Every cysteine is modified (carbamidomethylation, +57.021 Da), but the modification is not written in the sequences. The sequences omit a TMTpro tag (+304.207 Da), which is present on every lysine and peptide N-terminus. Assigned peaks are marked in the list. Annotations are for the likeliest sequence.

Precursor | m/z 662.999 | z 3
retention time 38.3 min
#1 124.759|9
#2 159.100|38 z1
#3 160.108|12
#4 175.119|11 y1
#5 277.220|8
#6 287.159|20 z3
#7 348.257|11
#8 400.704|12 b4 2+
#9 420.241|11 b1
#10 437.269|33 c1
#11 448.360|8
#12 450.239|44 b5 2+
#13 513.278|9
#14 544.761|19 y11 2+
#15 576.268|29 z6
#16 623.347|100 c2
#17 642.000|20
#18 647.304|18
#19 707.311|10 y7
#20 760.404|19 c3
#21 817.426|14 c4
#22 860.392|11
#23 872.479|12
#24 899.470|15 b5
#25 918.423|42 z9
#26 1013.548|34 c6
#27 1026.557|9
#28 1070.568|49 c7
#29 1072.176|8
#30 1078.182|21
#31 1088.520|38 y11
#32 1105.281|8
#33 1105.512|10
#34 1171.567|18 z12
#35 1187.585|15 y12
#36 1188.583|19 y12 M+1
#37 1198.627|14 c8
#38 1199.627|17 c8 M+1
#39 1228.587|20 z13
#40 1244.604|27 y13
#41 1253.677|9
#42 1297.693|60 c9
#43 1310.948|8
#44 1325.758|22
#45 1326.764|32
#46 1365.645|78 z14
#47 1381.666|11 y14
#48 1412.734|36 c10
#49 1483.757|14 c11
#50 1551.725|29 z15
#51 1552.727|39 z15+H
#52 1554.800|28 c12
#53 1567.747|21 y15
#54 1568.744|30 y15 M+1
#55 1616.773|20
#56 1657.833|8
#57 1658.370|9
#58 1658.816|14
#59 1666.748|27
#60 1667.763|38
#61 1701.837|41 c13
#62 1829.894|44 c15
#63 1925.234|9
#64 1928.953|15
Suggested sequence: DWHGVPGQVDAAM[Oxidation]AGR, probability 0.99
Mods: oxidation on M13
Formula: C79[13C]7H132N24[15N]2O26S
Source protein: Vitronectin (VTN, P04004)
Protein positions: 338-353
Taxon: Homo sapiens
Measured neutral mass: 1985.975 Da
Order not fixed by the main ion series: A14-G15

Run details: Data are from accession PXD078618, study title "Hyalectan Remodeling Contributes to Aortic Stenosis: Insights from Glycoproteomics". Sample origin: Homo sapiens. Sample conditions: material: aortic valve leaflet; extract: guanidine HCl extract, glycopeptide enriched (HILIC-Z); multiplexed groups: control valve, noncalcified and calcified regions of diseased valve, pooled reference. Enzyme used for proteolysis: trypsin. The fragmentation method was EThcD, and the measurements were made on Orbitrap Ascend.